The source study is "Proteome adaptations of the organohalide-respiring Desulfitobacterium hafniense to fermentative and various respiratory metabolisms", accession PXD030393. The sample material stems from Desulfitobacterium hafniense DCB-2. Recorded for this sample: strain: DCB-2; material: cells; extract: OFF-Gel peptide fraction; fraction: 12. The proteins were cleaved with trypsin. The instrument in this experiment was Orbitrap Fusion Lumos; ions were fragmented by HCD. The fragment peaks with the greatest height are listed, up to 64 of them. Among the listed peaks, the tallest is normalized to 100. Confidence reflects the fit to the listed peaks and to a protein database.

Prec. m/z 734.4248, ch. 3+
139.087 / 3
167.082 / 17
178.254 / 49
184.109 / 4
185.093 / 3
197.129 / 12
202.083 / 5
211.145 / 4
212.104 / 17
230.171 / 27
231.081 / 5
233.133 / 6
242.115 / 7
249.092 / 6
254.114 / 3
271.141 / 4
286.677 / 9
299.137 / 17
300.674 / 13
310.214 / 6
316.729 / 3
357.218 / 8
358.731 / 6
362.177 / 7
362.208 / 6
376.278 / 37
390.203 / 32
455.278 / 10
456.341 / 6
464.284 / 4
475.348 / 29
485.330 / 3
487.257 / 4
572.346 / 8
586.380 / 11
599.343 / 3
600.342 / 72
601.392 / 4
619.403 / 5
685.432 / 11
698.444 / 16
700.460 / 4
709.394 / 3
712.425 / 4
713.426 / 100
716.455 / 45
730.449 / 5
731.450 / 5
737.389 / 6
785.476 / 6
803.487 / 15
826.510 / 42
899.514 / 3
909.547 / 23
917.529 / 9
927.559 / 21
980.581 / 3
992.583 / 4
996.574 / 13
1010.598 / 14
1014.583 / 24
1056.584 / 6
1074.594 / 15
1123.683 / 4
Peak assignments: y1 +K(tmt) 376.278, y2 +V 475.348, y4 +P(ox)Q 716.455, y4++ 358.731, y5 +S 803.487, y6 +N 917.529, y7 +P 1014.583, b1 +(tmt)-C(cam) 390.203, b2 +P 487.257, b3 +L 600.342, b4 +I 713.426, b5 +I 826.510, b6 +T 927.559, b7 +M(ox) 1074.594, y3-NH3 586.380, y4-H2O 698.444, y5-H2O 785.476, y6-H2O 899.514, y7-H2O 996.574, b6-H2O 909.547, b7-CH4SO 1010.598, b7-H2O 1056.584, b8-CH4SO 1123.683, a1 362.208, a3 572.346, a4 685.432, int PN-CO 184.109, int NS 202.083, int PL 211.145, int PN 212.104, int TM(ox)-H2O 231.081, int P(ox)Q 242.115, int TM(ox) 249.092, int PNS 299.137, int ITM(ox) 362.177, whole tag 230.171
Proposed peptide: (tmt)-C(cam)PLIITM(ox)LPNSP(ox)QVK(tmt)
Match confidence: 65%
Alternatives: none of these 35%
Neutral mass: 2200.253 Da